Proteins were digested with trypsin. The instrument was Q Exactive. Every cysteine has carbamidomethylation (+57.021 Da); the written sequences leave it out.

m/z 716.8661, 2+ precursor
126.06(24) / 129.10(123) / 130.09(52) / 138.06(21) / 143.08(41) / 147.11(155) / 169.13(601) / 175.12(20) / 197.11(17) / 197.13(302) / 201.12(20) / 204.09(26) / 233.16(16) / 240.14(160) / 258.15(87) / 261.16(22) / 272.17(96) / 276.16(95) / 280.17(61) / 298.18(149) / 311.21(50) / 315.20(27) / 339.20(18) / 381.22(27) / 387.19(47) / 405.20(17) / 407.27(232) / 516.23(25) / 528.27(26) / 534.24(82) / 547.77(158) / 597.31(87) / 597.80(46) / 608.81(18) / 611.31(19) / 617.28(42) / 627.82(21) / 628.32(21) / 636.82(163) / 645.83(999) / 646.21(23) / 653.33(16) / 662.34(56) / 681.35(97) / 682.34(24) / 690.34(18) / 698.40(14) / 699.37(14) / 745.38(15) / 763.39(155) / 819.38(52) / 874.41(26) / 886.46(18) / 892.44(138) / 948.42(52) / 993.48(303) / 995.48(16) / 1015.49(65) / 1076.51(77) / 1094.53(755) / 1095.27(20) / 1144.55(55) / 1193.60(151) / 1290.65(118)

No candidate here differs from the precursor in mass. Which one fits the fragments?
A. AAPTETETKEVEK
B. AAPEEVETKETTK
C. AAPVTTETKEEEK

Option C: AAPVTTETKEEEK. b and y ions matched in the spectrum: 9 for A, 8 for B and 18 for C.

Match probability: 0.99
Interpreted peaks: 129.10 (y1-H2O), 130.09 (y1-NH3), 143.08 (b2), 147.11 (y1), 169.13 (int. PV-CO), 197.13 (int. PV), 201.12 (int. VT), 240.14 (b3), 258.15 (y2-H2O), 276.16 (y2), 280.17 (int. PVT-H2O), 298.18 (int. PVT), 311.21 (a4), 339.20 (b4), 387.19 (y3-H2O), 405.20 (y3), 516.23 (y4-H2O), 528.27 (int. PVTTE), 534.24 (y4), 547.77 (y9++), 597.31 (y10++), 636.82 (y11-H2O++), 645.83 (y11++), 662.34 (y5), 681.35 (y12++), 745.38 (y6-H2O), 763.39 (y6), 892.44 (y7), 993.48 (y8), 1076.51 (y9-H2O), 1094.53 (y9), 1193.60 (y10), 1290.65 (y11)